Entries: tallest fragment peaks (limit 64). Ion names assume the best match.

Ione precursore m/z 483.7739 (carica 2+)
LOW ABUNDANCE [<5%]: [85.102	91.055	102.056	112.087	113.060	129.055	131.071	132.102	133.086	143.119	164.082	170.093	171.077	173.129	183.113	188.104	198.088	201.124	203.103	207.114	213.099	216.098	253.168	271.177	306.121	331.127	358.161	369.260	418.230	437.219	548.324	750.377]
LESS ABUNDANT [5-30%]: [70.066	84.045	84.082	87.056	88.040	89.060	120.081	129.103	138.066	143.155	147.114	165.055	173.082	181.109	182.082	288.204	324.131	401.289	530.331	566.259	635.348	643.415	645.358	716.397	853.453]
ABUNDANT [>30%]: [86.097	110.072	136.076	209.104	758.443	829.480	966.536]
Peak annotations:
132.102: y1
288.204: y2
401.289: y3
530.331: y4
643.415: y5
758.443: y6
829.480: y7
209.104: b2
324.131: b3
437.219: b4
566.259: b5
418.230: b7++
271.177: y2-NH3
306.121: b3-H2O
181.109: a2
966.536: precursor
358.161: int DLE
84.045: immonium E-H2O
86.097: immonium L/I
88.040: immonium D
102.056: immonium E
110.072: immonium H
112.087: immonium R-NH3
Call: HADLEIRL (firm)
PTMs: none | Calculated mass: 965.5294 Da | Precursor error: +3.9 ppm | Backbone bonds with an ion: 7 of 7 | Protein match: Major vault protein (MVP, Q14764) | Protein positions: 85-92

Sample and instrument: The sample was prepared from Homo sapiens. Sample conditions: extract: MHC class I immunoprecipitated peptides. Note that the peptides were measured with no protease digestion. Recorded on orbitrap.